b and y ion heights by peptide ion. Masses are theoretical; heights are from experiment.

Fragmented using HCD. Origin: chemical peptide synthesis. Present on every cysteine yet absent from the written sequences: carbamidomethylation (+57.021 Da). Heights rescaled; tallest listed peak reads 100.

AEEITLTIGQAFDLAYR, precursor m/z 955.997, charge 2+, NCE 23
[
	[175.119]=6 = y1
	[201.087]=5 = b2
	[330.130]=16 = b3
	[338.182]=14 = y2
	[409.219]=14 = y3
	[443.214]=12 = b4
	[522.303]=7 = y4
	[544.261]=15 = b5
	[637.330]=12 = y5
	[657.345]=18 = b6
	[734.893]=2 = y13^2+
	[758.393]=17 = b7
	[784.399]=17 = y6
	[791.435]=3 = y14^2+
	[855.436]=22 = y7
	[855.957]=2 = y15^2+
	[871.477]=11 = b8
	[928.499]=7 = b9
	[983.495]=18 = y8
	[1040.516]=100 = y9
	[1056.557]=4 = b10
	[1127.594]=6 = b11
	[1153.600]=24 = y10
	[1254.648]=40 = y11
	[1274.663]=2 = b12
	[1367.732]=9 = y12
	[1389.690]=1 = b13
	[1468.779]=11 = y13
	[1502.774]=1 = b14
	[1573.811]=1 = b15
]

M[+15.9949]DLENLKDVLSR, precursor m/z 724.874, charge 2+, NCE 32
[
	[175.119]=26 = y1
	[262.151]=28 = y2
	[263.070]=85 = b2
	[375.235]=36 = y3
	[376.154]=70 = b3
	[472.780]=21 = y8^2+
	[474.303]=66 = y4
	[505.196]=17 = b4
	[537.301]=19 = y9^2+
	[589.330]=77 = y5
	[593.843]=100 = y10^2+
	[619.239]=11 = b5
	[651.357]=19 = y11^2+
	[717.425]=94 = y6
	[732.323]=15 = b6
	[830.509]=47 = y7
	[944.552]=85 = y8
	[975.445]=9 = b8
	[1073.595]=70 = y9
	[1186.679]=19 = y10
	[1301.706]=9 = y11
]

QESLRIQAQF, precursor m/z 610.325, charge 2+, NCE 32
[
	[166.086]=49 = y1
	[258.108]=21 = b2
	[294.145]=15 = y2
	[345.140]=5 = b3
	[364.208]=5 = b6^2+
	[365.182]=6 = y3
	[428.238]=4 = b7^2+
	[463.756]=17 = b8^2+
	[527.786]=16 = b9^2+
	[614.326]=11 = b5
	[727.410]=21 = b6
	[762.426]=17 = y6
	[855.468]=37 = b7
	[875.510]=13 = y7
	[926.505]=53 = b8
	[962.542]=100 = y8
	[1054.564]=22 = b9
	[1091.584]=18 = y9
]

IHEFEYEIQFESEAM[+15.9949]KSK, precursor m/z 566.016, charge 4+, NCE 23
[
	[147.113]=2 = y1
	[234.145]=1 = y2
	[251.150]=5 = b2
	[328.656]=8 = b5^2+
	[358.171]=2 = y9^3+
	[380.193]=5 = b3
	[398.697]=4 = y7^2+
	[400.857]=6 = y10^3+
	[410.187]=5 = b6^2+
	[438.552]=20 = y11^3+
	[463.218]=10 = y8^2+
	[474.709]=19 = b7^2+
	[527.261]=10 = b4
	[531.251]=6 = b8^2+
	[535.920]=12 = y13^3+
	[536.753]=64 = y9^2+
	[580.312]=2 = y5
	[595.280]=3 = b9^2+
	[600.782]=94 = y10^2+
	[656.304]=51 = b5
	[657.324]=100 = y11^2+
	[668.814]=1 = b10^2+
	[721.845]=39 = y12^2+
	[796.387]=5 = y7
	[803.377]=17 = y13^2+
	[819.367]=25 = b6
	[925.430]=3 = y8
	[948.410]=52 = b7
	[950.409]=6 = b15^2+
	[1061.494]=5 = b8
	[1072.498]=3 = y9
	[1189.552]=2 = b9
]

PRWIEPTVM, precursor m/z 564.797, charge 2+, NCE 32
[
	[150.058]=49 = y1
	[249.127]=29 = y2
	[254.161]=8 = b2
	[341.687]=13 = b5^2+
	[390.214]=18 = b6^2+
	[440.737]=11 = b7^2+
	[447.227]=12 = y4
	[553.325]=21 = b4
	[682.367]=100 = b5
	[880.468]=62 = b7
	[979.536]=29 = b8
]

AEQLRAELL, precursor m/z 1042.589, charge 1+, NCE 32
[
	[201.087]=17 = b2
	[329.146]=75 = b3
	[442.230]=17 = b4
	[598.331]=62 = b5
	[601.367]=9 = y5
	[669.368]=19 = b6
	[714.451]=13 = y6
	[798.410]=89 = b7
	[842.509]=100 = y7
	[911.495]=43 = b8
]

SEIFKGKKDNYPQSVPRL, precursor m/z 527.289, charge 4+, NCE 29
[
	[132.102]=5 = y1
	[193.132]=6 = y3^2+
	[217.082]=32 = b2
	[288.203]=1 = y2
	[330.166]=9 = b3
	[385.256]=100 = y3
	[398.737]=14 = y7^2+
	[437.563]=3 = b11^3+
	[469.914]=5 = b12^3+
	[477.234]=3 = b4
	[484.324]=13 = y4
	[512.600]=5 = b13^3+
	[541.611]=3 = b14^3+
	[543.974]=1 = y14^3+
	[571.356]=67 = y5
	[574.309]=3 = b10^2+
	[592.997]=5 = y15^3+
	[605.329]=3 = b5
	[630.691]=9 = y16^3+
	[655.841]=29 = b11^2+
	[662.351]=3 = b6
	[673.706]=2 = y17^3+
	[699.415]=12 = y6
	[704.367]=14 = b12^2+
	[768.396]=8 = b13^2+
	[796.468]=6 = y7
	[811.912]=19 = b14^2+
	[815.457]=2 = y14^2+
	[1310.674]=2 = b11
]

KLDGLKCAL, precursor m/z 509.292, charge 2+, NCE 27
[
	[132.102]=8 = y1
	[203.139]=11 = y2
	[242.186]=21 = b2
	[357.213]=46 = b3
	[363.170]=18 = y3
	[408.226]=15 = b7^2+
	[414.235]=9 = b4
	[443.744]=47 = b8^2+
	[491.265]=13 = y4
	[527.319]=19 = b5
	[655.414]=23 = b6
	[661.370]=43 = y6
	[776.397]=100 = y7
	[889.481]=49 = y8
]